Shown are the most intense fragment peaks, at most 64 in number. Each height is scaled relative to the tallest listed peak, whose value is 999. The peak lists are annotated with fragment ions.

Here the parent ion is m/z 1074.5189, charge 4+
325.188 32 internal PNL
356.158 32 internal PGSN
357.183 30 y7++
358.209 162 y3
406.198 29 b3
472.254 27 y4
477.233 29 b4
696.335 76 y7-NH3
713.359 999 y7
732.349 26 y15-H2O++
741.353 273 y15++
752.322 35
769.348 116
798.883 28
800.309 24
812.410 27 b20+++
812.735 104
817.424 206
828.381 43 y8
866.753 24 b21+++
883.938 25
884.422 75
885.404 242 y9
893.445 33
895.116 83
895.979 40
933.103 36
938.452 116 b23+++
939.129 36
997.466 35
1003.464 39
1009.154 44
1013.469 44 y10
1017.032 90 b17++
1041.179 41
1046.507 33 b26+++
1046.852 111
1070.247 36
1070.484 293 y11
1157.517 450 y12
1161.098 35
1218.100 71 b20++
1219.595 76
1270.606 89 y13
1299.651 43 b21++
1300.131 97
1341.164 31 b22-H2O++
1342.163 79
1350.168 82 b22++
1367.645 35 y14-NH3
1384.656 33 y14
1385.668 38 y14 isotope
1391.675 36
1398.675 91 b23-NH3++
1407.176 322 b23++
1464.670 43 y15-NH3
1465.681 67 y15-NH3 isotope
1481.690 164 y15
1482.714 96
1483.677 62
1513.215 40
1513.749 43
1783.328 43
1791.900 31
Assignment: IEYAKPTRLNVFKNDQDTWDYTNPNLSGQGDPGSNPNK picked at isotope +1 - probable, 90%
Modifications: none
Molecular formula: C187H281N53O64
Theoretical neutral mass: 4293.0363 Da
From protein: Heterogeneous nuclear ribonucleoprotein L (HNRNPL, P14866)
Order not shown by the fragments: I1-Y3, K5-D17, T18-D20, P32-S34, P36-K38

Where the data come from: Sample organism: Homo sapiens. Recorded for this sample: strain: U2OS; treatment: untreated; time: 0 h; extract: His10-SUMO-2 conjugate purification (denaturing). The proteins underwent trypsin digestion. Peptide fragmentation: HCD.